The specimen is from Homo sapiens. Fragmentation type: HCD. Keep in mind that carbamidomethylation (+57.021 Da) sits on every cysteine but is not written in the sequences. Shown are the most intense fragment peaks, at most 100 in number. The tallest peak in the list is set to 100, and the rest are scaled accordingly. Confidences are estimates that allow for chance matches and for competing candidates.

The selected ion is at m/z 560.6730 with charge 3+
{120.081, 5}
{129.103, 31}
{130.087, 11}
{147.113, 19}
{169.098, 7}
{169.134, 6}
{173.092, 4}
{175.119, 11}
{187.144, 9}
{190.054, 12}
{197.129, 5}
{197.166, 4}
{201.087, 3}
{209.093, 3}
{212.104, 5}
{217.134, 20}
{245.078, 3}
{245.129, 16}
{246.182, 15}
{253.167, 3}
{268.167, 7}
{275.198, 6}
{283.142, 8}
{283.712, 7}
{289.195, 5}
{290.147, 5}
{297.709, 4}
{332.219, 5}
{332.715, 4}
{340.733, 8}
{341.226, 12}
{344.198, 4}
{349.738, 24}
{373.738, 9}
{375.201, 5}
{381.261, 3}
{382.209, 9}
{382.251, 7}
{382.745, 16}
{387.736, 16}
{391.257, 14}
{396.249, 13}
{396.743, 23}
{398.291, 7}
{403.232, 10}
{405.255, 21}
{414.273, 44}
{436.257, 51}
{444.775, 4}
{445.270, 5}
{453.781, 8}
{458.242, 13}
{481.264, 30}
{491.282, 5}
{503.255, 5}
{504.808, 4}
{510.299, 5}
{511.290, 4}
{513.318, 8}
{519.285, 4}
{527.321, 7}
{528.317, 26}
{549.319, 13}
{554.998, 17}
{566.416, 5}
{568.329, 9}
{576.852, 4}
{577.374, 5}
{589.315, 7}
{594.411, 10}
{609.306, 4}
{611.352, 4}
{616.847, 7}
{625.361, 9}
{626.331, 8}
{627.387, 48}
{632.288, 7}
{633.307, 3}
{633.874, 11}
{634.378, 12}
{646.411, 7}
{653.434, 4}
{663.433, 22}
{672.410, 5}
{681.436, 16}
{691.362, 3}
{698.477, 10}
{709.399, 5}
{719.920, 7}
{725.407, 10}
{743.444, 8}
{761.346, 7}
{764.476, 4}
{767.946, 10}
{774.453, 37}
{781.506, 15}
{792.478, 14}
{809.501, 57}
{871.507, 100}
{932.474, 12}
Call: KIRPVSQPFVNPAVK
Estimated probability: 99%
Chemical formula: C78H130N22O19 | Calculated mass: 1678.9883 Da | Error: +5.3 ppm | Intensity explained: 71% | Organism: Homo sapiens | Precursor neutral mass: 1678.997 Da | Order not shown by the fragments: K1-I2, P4-V5, P12-A13
Marked peaks:
- 120.081: immonium F
- 129.103: y1-H2O
- 130.087: y1-NH3
- 147.113: y1
- 169.098: int(PA)
- 169.134: int(PV-CO)
- 197.129: int(PV)
- 212.104: int(NP)
- 217.134: int(PF-CO)
- 245.129: int(PF)
- 246.182: y2
- 268.167: int(PAV)
- 283.142: int(NPA)
- 289.195: b5-NH3²⁺
- 297.709: b5²⁺
- 332.219: b6-H2O²⁺
- 332.715: b6-NH3²⁺
- 341.226: b6²⁺
- 344.198: int(PFV)
- 381.261: b3-NH3
- 382.209: int(VNPA)
- 387.736: y7²⁺
- 396.249: b7-H2O²⁺
- 396.743: b7-NH3²⁺
- 398.291: b3
- 405.255: b7²⁺
- 414.273: y4
- 436.257: y8²⁺
- 444.775: b8-H2O²⁺
- 445.270: b8-NH3²⁺
- 453.781: b8²⁺
- 458.242: int(PFVN)
- 511.290: y5-NH3
- 527.321: b9²⁺
- 528.317: y5
- 554.998: precursor-NH3³⁺
- 566.416: a5
- 576.852: b10²⁺
- 594.411: b5
- 625.361: b11-NH3²⁺
- 626.331: int(PFVNPA)
- 627.387: y6
- 633.874: b11²⁺
- 634.378: b11²⁺ 13C
- 663.433: b6-H2O
- 681.436: b6
- 709.399: b13-NH3²⁺
- 719.920: y13²⁺
- 767.946: y14-NH3²⁺
- 774.453: y7
- 781.506: a7
- 792.478: b7-NH3
- 809.501: b7
- 871.507: y8